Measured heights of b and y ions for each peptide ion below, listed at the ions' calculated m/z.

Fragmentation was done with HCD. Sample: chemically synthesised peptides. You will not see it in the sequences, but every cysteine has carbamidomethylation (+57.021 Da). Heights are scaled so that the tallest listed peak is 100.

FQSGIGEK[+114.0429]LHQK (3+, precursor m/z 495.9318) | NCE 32
(147.113 19) (y1)
(275.171 25) (y2)
(276.134 47) (b2)
(384.230 10) (y5++)
(412.230 40) (y3)
(448.751 9) (y6++)
(477.262 67) (y7++)
(525.314 31) (y4)
(533.804 30) (y8++)
(562.315 25) (y9++)
(605.831 100) (y10++)
(669.860 11) (y11++)
(767.452 29) (y5)
(896.495 19) (y6)
(953.516 100) (y7)
(1066.600 4) (y8)
(1123.622 4) (y9)

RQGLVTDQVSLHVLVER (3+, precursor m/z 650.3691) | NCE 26
(376.724 67) (y6++)
(476.782 33) (y8++)
(516.314 67) (y4)
(554.341 33) (b5)
(590.346 67) (y10++)
(615.382 100) (y5)
(667.862 100) (b12++)
(717.397 67) (b13++)
(752.441 100) (y6)
(770.416 67) (b7)
(898.474 67) (b8)
(952.557 100) (y8)

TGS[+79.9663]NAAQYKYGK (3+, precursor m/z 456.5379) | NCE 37
(147.113 30) (y1)
(159.076 24) (b2)
(204.134 55) (y2)
(329.682 5) (y5++)
(367.198 100) (y3)
(429.229 7) (y7++)
(464.748 6) (y8++)
(495.293 44) (y4)
(511.155 7) (b5)
(658.356 52) (y5)
(786.414 25) (y6)
(857.452 36) (y7)
(928.489 12) (y8)

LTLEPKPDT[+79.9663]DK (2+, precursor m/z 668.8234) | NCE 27
(147.113 20) (y1)
(215.139 57) (b2)
(262.140 20) (y2)
(328.223 4) (b3)
(440.694 10) (y7++)
(457.266 45) (b4)
(561.758 29) (y9++)
(612.281 25) (y10++)
(655.233 17) (y5)
(880.381 100) (y7)
(894.493 26) (b8)
(1009.424 7) (y8)
(1122.508 13) (y9)
(1190.534 7) (b10)

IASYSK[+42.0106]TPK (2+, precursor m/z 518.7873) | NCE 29
(147.113 5) (y1)
(185.128 41) (b2)
(244.166 13) (y2)
(272.160 9) (b3)
(345.213 9) (y3)
(383.211 4) (y6++)
(426.727 3) (y7++)
(462.245 2) (y8++)
(515.319 6) (y4)
(522.256 2) (b5)
(602.351 34) (y5)
(765.414 18) (y6)
(852.446 100) (y7)
(923.483 47) (y8)

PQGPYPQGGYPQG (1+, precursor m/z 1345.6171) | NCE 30
(226.119 53) (b2)
(283.140 29) (b3)
(301.151 51) (y3)
(543.256 65) (b5)
(640.309 70) (b6)
(706.315 26) (y7)
(768.367 40) (b7)
(803.368 100) (y8)
(825.389 21) (b8)
(882.410 21) (b9)
(1045.474 62) (b10)
(1120.506 30) (y11)

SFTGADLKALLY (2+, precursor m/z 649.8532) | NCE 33
(182.081 100) (y1)
(235.108 91) (b2)
(295.165 53) (y2)
(336.155 24) (b3)
(393.177 4) (b4)
(464.214 5) (b5)
(479.286 1) (y4)
(579.241 11) (b6)
(607.381 25) (y5)
(692.325 13) (b7)
(720.465 18) (y6)
(820.420 8) (b8)
(835.492 16) (y7)
(891.457 63) (b9)
(906.529 10) (y8)
(963.551 23) (y9)
(1004.541 62) (b10)
(1064.599 24) (y10)
(1117.625 12) (b11)

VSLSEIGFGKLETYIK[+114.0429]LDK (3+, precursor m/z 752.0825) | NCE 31
(147.113 6) (y1)
(187.108 29) (b2)
(262.140 11) (y2)
(300.192 3) (b3)
(375.224 11) (y3)
(387.224 4) (b4)
(447.258 2) (y6++)
(516.266 9) (b5)
(617.362 22) (y4)
(629.350 3) (b6)
(682.893 6) (y10++)
(686.372 2) (b7)
(711.404 17) (y11++)
(730.446 16) (y5)
(784.938 14) (y12++)
(813.448 82) (y13++)
(833.440 3) (b8)
(869.991 55) (y14++)
(893.509 12) (y6)
(934.512 32) (y15++)
(978.028 100) (y16++)
(994.557 20) (y7)
(1034.570 54) (y17++)
(1078.086 62) (y18++)
(1123.599 14) (y8)
(1236.683 16) (y9)
(1364.778 4) (y10)
(1421.800 5) (y11)

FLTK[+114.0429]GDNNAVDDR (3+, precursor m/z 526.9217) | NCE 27
(175.119 10) (y1)
(252.624 4) (y4++)
(261.160 32) (b2)
(288.143 2) (y5++)
(290.146 42) (y2)
(362.207 7) (b3)
(402.186 1) (y7++)
(405.173 62) (y3)
(445.722 2) (b7++)
(488.210 1) (y9++)
(502.743 6) (b8++)
(504.241 100) (y4)
(538.262 6) (b9++)
(575.278 45) (y5)
(604.345 4) (b4)
(609.279 17) (y10++)
(659.803 89) (y11++)
(661.367 1) (b5)
(689.321 10) (y6)
(716.345 12) (y12++)
(776.394 4) (b6)
(803.364 5) (y7)
(890.437 5) (b7)
(918.391 3) (y8)
(975.413 32) (y9)
(1004.480 3) (b8)
(1075.517 3) (b9)

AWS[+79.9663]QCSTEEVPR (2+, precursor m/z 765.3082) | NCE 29
(175.119 8) (y1)
(258.124 40) (b2)
(272.172 100) (y2)
(371.240 33) (y3)
(425.122 8) (b3)
(489.221 15) (y8++)
(500.283 19) (y4)
(629.325 15) (y5)
(730.373 27) (y6)
(817.405 79) (y7)
(977.436 83) (y8)
(1105.494 25) (y9)
(1272.493 30) (y10)